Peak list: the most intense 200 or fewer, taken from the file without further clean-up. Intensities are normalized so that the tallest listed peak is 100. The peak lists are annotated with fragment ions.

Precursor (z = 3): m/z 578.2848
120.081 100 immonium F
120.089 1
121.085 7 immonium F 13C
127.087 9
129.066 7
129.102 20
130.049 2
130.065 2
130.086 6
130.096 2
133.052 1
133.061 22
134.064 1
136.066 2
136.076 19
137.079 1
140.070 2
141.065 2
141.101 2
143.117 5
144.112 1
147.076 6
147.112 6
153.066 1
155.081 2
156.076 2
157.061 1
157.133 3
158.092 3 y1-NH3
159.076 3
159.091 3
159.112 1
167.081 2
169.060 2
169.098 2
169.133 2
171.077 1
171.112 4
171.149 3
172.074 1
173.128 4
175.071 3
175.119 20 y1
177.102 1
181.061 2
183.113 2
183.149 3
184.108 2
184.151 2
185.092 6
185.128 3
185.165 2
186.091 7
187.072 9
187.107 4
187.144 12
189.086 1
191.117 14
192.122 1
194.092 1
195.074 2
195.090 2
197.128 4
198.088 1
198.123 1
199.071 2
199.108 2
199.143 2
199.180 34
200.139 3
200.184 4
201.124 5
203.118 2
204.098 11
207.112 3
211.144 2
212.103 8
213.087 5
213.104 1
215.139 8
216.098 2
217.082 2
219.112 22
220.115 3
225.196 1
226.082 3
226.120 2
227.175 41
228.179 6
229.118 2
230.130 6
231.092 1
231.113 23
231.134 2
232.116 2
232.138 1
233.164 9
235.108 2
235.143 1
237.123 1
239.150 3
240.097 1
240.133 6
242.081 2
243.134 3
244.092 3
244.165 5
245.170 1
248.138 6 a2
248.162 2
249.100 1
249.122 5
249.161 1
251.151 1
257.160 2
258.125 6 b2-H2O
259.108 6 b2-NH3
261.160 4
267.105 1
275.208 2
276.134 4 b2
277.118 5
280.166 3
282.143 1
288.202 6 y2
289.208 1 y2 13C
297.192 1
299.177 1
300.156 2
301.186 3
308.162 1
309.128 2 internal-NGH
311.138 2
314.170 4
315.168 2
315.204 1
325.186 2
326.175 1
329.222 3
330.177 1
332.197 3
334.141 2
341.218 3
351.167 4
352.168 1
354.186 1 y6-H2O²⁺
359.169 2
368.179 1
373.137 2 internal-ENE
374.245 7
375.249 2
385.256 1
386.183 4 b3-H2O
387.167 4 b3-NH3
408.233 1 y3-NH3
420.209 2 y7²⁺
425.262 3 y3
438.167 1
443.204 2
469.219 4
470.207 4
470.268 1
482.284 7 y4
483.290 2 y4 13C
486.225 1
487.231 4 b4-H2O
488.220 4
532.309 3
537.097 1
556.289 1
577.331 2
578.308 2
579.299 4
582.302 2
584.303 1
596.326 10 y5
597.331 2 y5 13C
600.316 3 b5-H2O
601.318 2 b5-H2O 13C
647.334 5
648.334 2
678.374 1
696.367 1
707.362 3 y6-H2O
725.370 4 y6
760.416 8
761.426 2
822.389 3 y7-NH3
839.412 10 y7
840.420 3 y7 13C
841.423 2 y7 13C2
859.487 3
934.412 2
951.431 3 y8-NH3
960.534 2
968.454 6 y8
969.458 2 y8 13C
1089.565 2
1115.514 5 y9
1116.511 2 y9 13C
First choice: QFQTLFENENGHIR (0.99)
Mods: none
Explained intensity: 28%
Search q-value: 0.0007
Peptide ends: one end was not made by the enzyme

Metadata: Proteins were digested with trypsin. Frag. method: HCD.